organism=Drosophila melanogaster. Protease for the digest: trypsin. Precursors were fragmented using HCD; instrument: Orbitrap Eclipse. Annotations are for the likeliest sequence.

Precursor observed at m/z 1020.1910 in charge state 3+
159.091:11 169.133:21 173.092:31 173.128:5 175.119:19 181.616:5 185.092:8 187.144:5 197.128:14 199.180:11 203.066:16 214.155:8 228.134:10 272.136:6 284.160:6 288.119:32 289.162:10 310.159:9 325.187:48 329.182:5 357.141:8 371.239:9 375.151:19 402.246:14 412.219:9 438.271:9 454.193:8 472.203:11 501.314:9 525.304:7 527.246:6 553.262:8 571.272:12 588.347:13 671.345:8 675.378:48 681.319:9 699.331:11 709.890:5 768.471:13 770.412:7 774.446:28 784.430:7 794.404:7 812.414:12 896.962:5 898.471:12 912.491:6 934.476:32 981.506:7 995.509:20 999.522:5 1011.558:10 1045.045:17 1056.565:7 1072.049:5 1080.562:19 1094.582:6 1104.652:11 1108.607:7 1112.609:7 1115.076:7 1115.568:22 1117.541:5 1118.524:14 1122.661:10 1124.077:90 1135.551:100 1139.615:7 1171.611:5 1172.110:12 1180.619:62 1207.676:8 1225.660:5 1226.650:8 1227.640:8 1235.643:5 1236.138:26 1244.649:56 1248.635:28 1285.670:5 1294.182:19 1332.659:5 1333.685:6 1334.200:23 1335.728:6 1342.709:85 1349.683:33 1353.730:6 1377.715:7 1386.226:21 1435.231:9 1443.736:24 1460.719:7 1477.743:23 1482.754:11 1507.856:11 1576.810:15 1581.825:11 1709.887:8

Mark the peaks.
175.119: y1 +R, 289.162: y2 +N, 402.246: y3 +I, 501.314: y4 +V, 588.347: y5 +S, 675.378: y6 +S, 774.446: y7 +V, 934.476: y8 +C(cam), 1135.551: y10 +NS, 1248.635: y11 +L, 1349.683: y12 +T, 1477.743: y13 +Q, 1576.810: y14 +V, 995.509: y17^2 +RQE, 1045.045: y18^2 +V, 1080.562: y19^2 +A, 1124.077: y20^2 +S, 1180.619: y21^2 +I, 1244.649: y22^2 +Q, 1294.182: y23^2 +V, 1342.709: y24^2 +P, 1386.226: y25^2 +S, 1443.736: y26^2 +D, 173.092: b2 +TA, 288.119: b3 +D, 375.151: b4 +S, 472.203: b5 +P, 571.272: b6 +V, 699.331: b7 +Q, 812.414: b8 +I, 1225.660: b12, 1482.754: b14 +QE, 1581.825: b15 +V, 1709.887: b16 +Q, 272.136: y2-NH3, 1117.541: y10-H2O, 1118.524: y10-NH3, 1332.659: y12-NH3, 1460.719: y13-NH3, 1072.049: y19-NH3^2, 1115.076: y20-H2O^2, 1115.568: y20-NH3^2, 1171.611: y21-H2O^2, 1172.110: y21-NH3^2, 1235.643: y22-H2O^2, 1285.670: y23-NH3^2, 1334.200: y24-NH3^2, 1377.715: y25-NH3^2, 1435.231: y26-NH3^2, 357.141: b4-H2O, 454.193: b5-H2O, 553.262: b6-H2O, 681.319: b7-H2O, 794.404: b8-H2O, 896.962: b17-H2O^2, 169.133: PV-CO internal, 185.092: SP internal, 197.128: PV internal, 203.066: DS internal, 228.134: VQ internal, 284.160: SPV internal, 325.187: PVQ internal, 329.182: QIS internal, 412.219: SPVQ internal, 438.271: PVQI internal, 525.304: PVQIS internal

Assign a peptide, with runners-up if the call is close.
TADSPVQISAVRQEVQTLNSC(cam)VSSVINR - 99%

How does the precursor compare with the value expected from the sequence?
With a calculated m/z of 1020.1910, the error comes to 0.0 ppm.